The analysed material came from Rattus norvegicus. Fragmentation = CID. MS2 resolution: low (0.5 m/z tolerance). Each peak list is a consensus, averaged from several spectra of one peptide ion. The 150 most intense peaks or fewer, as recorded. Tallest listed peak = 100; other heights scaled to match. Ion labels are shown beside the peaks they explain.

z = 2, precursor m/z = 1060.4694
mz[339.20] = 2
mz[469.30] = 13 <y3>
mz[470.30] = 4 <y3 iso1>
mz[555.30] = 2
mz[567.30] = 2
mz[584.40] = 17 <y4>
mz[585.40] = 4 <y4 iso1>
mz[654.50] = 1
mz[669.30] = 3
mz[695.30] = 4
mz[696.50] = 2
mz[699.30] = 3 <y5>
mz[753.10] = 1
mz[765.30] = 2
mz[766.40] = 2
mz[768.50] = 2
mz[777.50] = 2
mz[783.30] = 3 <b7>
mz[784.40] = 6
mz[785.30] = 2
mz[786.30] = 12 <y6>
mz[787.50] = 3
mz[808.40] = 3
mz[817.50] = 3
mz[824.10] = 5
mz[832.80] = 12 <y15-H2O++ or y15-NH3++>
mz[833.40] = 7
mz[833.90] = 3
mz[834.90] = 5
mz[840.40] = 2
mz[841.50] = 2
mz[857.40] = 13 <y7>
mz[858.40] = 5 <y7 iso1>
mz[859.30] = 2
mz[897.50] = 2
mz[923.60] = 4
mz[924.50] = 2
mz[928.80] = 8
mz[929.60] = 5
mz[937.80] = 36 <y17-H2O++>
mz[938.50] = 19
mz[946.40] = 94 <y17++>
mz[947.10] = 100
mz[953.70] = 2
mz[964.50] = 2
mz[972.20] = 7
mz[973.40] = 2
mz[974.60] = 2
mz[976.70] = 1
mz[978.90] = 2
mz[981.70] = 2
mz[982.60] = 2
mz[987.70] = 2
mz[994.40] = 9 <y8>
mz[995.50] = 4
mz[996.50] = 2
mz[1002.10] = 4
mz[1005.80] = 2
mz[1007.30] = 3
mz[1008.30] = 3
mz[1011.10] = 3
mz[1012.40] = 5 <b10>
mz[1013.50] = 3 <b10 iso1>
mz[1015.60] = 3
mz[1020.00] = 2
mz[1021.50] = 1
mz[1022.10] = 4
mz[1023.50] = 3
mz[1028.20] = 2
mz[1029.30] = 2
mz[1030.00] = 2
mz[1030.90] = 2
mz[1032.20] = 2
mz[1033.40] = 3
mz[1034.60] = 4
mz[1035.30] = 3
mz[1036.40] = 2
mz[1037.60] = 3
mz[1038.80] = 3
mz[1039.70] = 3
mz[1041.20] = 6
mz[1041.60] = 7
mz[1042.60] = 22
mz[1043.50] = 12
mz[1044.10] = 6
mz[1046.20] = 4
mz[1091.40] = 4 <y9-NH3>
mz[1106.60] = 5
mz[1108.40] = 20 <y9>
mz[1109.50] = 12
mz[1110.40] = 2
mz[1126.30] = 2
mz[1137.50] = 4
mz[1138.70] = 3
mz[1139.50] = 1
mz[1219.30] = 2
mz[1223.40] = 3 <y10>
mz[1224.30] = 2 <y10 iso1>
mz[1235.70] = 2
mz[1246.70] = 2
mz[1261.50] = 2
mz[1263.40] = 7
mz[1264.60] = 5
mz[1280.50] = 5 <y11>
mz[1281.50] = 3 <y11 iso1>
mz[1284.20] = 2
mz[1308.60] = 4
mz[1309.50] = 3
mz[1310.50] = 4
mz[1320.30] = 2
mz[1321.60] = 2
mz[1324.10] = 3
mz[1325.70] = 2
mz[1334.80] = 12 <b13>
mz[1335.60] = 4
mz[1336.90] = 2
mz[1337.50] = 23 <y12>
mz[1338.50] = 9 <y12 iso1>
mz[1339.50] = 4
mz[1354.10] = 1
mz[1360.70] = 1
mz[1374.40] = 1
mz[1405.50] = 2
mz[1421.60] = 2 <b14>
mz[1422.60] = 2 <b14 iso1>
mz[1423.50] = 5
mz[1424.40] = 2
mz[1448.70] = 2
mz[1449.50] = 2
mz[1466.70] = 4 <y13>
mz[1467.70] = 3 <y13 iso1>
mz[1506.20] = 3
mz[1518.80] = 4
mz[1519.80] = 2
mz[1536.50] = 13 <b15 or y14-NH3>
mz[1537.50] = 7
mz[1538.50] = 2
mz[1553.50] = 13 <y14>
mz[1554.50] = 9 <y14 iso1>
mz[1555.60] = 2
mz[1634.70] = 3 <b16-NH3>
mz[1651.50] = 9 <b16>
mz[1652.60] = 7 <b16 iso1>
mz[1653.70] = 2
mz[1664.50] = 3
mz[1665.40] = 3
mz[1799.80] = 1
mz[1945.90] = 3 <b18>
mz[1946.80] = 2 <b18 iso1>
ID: VEPIQSEGGDNHASDDFFR 99%
Modifications: none
Elemental formula: C90H130N26O34
Calculated mass: 2118.9243 Da
Matched intensity: 45%
Protein match: 4-aminobutyrate aminotransferase, mitochondrial (Abat, P50554)
Species: Rattus norvegicus